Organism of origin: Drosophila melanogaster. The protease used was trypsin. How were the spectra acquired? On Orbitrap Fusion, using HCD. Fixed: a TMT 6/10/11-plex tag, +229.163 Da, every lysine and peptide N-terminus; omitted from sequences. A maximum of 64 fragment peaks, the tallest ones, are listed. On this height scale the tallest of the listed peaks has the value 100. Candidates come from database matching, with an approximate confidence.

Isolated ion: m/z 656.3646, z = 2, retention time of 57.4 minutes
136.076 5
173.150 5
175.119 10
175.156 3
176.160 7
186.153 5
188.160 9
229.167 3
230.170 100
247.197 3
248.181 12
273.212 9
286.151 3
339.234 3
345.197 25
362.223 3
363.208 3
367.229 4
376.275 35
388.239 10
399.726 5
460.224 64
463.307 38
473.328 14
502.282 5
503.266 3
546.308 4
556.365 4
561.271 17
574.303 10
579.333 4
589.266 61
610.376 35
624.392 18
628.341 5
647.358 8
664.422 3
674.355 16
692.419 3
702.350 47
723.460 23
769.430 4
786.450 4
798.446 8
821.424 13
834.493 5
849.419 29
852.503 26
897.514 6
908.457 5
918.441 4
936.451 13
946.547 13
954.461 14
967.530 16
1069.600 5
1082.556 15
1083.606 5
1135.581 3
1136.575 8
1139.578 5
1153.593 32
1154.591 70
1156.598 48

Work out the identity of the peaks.
whole tag (230.170) | b2 (460.224) | b3 (589.266) | b4 (702.350) | y2 (463.307) | y3 (610.376) | y1 (376.275) | b5 (849.419) | y5 (852.503) | b1 (345.197) | y4 (723.460) | a3 (561.271) | a4 (674.355) | y6 (967.530) | a5 (821.424) | b6 (936.451) | precursor-18^2 (647.358) | y5-18 (834.493) | a6 (908.457) | b6-18 (918.441)

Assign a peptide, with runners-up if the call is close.
DDELFSK - 99%

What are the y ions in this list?
y1, y2, y3, y4, y5 and y6.